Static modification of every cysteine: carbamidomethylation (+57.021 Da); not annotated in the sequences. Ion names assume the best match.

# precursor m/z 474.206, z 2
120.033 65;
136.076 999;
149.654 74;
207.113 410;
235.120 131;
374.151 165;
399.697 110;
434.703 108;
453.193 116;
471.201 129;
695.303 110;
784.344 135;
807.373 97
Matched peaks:
136.076,immonium Y
207.113,a2
235.120,int(PH)
374.151,y3
453.193,y4-18
471.201,y4
695.303,y6-18
784.344,y7
Peptide: YAQNPHSM
Match probability: 80%
Lower-ranked matches: none of these - 20%

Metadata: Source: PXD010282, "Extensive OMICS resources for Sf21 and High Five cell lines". Organisms in this study: Spodoptera frugiperda and Trichoplusia ni. Experimental condition: strain: High Five; material: cells; extract: tryptic peptides, high pH reversed-phase prefractionated; method: MaxQuant Andromeda peak list, HCD FTMS. Peptides were generated by digestion with trypsin. Where isotope peaks gave a fragment's charge, it was converted to its singly charged m/z.